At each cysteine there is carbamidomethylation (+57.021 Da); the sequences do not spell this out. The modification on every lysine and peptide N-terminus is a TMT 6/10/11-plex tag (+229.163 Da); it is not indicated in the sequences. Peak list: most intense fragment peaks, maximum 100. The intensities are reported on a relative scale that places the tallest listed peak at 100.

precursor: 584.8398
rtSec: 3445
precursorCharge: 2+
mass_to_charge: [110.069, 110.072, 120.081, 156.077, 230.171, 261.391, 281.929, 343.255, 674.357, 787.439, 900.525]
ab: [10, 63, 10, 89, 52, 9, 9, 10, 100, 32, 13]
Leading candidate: ITDDLLLH
Conf.: 0.99
PTMs: only the fixed ones; Formula: C50[13C]4H90N11[15N]O16; Error: -4.4 ppm; Source protein: Arginine--tRNA ligase, cytoplasmic (rars1, Q7ZVF4); Taxon: Danio rerio; Cleavage: one end was not made by the enzyme; Stretches of unproven order: T2-D4
Peak assignments: y1 (156.077), b1 (343.255), b4 (674.357), b5 (787.439), b6 (900.525), Imm-H (110.072), whole tag (230.171)

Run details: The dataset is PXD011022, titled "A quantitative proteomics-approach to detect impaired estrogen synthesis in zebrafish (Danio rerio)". This sample is of Danio rerio origin. Recorded for this sample: material: liver; time: 21 days exposure. Enzyme: trypsin. The experiment used Q Exactive as its mass spectrometer.